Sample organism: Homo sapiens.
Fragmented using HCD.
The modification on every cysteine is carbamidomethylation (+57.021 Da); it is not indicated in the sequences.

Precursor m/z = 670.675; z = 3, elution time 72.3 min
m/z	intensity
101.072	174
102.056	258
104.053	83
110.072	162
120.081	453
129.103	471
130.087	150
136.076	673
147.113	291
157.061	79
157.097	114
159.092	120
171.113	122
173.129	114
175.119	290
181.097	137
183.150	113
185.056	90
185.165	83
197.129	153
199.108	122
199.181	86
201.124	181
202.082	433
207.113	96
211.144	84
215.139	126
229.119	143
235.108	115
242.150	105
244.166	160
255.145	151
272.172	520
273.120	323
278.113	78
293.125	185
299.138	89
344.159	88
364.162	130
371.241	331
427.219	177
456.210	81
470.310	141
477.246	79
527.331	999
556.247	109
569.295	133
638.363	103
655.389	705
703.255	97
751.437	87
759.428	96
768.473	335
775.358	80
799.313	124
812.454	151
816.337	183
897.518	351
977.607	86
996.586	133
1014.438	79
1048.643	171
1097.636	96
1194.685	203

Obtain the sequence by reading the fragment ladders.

Precursor m/z 670.675 at 3+ works out to 2009.003 Da neutral mass.

y series, C-terminal residue first, counted from water plus a proton (19.018):
y1 175.119: +156.101 = R
y2 272.172: +97.053 = P
y3 371.241: +99.069 = V
y4 470.310: +99.069 = V
y5 527.331: +57.021 = G
y6 655.389: +128.058 = Q
y7 768.473: +113.084 = L/I
y8 897.518: +129.045 = E
y9 996.586: +99.068 = V
y10 1097.636: +101.050 = T
y11 1194.685: +97.049 = P
Interval from the last y ion to the full peptide (MH+): 815.33 = residues left unassigned

The b series is read from the N-terminus and starts from a proton (1.007):
b2 202.082: +201.075 = tentatively N + S, order unknown
b3 273.120: +71.038 = A
b4 344.159: +71.039 = A
b 703.255: +359.096 = residues left unassigned
b 816.337: +113.082 = L/I
b 1014.438: +198.101 = tentatively P + T, order unknown

These singly charged ions give only part of the sequence: [201.075]AA[359.096]LPTVELQGVVPR. I and L are not distinguished.

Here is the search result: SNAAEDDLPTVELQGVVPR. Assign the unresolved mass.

201.075 Da is SN, whose residues add up to 201.075.
359.096 Da is EDD, whose residues add up to 359.096.
Peptide mass: 2009.007 Da (calculated).

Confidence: firm
Annotated peaks: immonium Q at 101.072, immonium E at 102.056, int. GV-CO at 129.103, int. GV at 157.097, int. PT-CO at 171.113, int. TV-CO at 173.129, y1 at 175.119, int. PT-H2O at 181.097, int. LP-CO at 183.150, b2-NH3 at 185.056, int. VP at 197.129, int. PT at 199.108, int. TV at 201.124, b2 at 202.082, int. LP at 211.144, int. DL at 229.119, int. LQ at 242.150, y2-NH3 at 255.145, y2 at 272.172, b3 at 273.120, b4 at 344.159, y3 at 371.241, int. DLPT at 427.219, y4 at 470.310, y5 at 527.331, y6-NH3 at 638.363, y6 at 655.389, b7 at 703.255, y7 at 768.473, b8-NH3 at 799.313, b8 at 816.337, y8 at 897.518, y9 at 996.586, b10 at 1014.438, y10 at 1097.636, y11 at 1194.685